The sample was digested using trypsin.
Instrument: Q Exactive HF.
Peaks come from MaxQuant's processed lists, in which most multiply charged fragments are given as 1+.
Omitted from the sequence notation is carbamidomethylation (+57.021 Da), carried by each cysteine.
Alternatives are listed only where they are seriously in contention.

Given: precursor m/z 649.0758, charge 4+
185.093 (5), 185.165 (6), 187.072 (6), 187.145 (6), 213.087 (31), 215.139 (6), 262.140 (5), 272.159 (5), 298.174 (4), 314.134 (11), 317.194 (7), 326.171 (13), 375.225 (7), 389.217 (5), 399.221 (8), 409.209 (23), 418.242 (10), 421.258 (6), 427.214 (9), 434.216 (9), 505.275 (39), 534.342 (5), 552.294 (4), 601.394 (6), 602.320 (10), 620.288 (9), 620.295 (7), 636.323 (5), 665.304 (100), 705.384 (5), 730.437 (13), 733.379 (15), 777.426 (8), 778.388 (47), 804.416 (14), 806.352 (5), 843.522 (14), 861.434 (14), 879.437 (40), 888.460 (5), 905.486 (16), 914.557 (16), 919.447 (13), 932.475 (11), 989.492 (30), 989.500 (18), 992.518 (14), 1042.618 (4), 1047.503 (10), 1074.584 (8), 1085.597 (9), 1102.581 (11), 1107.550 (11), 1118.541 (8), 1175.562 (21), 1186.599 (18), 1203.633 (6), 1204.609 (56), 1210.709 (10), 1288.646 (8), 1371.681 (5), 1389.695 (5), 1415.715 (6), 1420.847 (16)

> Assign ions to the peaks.
317.194 y3+, 418.242 y4+, 505.275 y5+, 665.304 y6+, 778.388 y7+, 879.437 y8+, 992.518 y9+, 1107.550 y10+, 1204.609 y11+, 187.072 b2+, 806.352 b8+, 919.447 b9+, 1047.503 b11+, 1118.541 b12+, 1175.562 b13+, 1288.646 b14+, 1389.695 b15+, 861.434 y8-H2O+, 1186.599 y11-H2O+, 1371.681 b15-H2O+, 185.093 int. PD-CO, 187.145 int. IT-CO, 213.087 int. PD, 215.139 int. IT, 272.159 int. GIT, 314.134 int. TPD, 326.171 int. PDL, 434.216 int. PAAGH, 620.295 int. PAAGHW

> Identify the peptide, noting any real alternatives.
DAPAAGHWLAGAGITPDLTLCSTAAR
Estimated probability: 0.99
Lower-ranked matches: none in contention

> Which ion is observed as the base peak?
m/z 665.304 is y6+: the last 6 residues (CSTAAR), charge 1+.

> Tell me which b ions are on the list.
b2, b8, b9, b11, b12, b13, b14 and b15.

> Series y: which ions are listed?
y3, y4, y5, y6, y7, y8, y9, y10 and y11.